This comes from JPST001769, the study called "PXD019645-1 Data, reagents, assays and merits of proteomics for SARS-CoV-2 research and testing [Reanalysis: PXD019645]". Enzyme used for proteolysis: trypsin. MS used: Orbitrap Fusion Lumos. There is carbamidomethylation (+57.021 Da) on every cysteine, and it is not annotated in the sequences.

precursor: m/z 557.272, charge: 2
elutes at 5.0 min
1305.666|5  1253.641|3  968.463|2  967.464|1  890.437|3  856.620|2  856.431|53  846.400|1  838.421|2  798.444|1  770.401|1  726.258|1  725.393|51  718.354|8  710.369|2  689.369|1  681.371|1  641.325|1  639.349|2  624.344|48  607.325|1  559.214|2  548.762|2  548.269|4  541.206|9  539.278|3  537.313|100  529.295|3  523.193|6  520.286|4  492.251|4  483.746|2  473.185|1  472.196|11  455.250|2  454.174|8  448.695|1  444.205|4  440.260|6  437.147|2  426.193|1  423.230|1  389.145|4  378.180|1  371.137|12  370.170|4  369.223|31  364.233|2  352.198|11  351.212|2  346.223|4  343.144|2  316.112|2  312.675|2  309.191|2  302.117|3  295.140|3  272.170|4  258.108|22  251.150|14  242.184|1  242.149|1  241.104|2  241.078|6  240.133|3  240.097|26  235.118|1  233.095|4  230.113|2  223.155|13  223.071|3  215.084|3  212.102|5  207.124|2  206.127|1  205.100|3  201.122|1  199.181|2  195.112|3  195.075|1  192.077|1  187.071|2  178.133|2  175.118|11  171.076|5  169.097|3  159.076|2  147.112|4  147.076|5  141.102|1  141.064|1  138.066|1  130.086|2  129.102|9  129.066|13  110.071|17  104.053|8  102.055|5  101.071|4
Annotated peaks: [(175.118, "y1 +R"), (272.170, "y2 +P"), (369.223, "y3 +P"), (440.260, "y4 +A"), (537.313, "y5 +P"), (624.344, "y6 +S"), (312.675, "y6 2+"), (725.393, "y7 +T"), (856.431, "y8 +M"), (258.108, "b2 +EQ"), (389.145, "b3 +M"), (351.212, "y3-H2O"), (352.198, "y3-NH3"), (423.230, "y4-NH3"), (520.286, "y5-NH3"), (838.421, "y8-H2O"), (967.464, "y9-NH3"), (483.746, "y9-H2O 2+"), (240.097, "b2-H2O"), (241.078, "b2-NH3"), (371.137, "b3-H2O"), (559.214, "b5-H2O"), (102.055, "a1"), (230.113, "a2"), (548.269, "precursor-H2O 2+"), (548.762, "precursor-NH3 2+"), (141.102, "internal-PA-CO"), (169.097, "internal-PA"), (195.112, "internal-PP"), (205.100, "internal-MT-CO"), (215.084, "internal-MT-H2O"), (233.095, "internal-MT"), (101.071, "Q immonium"), (104.053, "M immonium"), (968.463, "y9-NH3 isotope")]
Best candidate: EQMTSPAPPR
Confidence: 99%
Monoisotopic mass: 1112.5284 Da | Matched intensity: 66% | Cleavages seen: 8 of 9 | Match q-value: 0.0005 | Neutral mass: 1112.529 Da | Residues whose order the peaks leave open: E1-Q2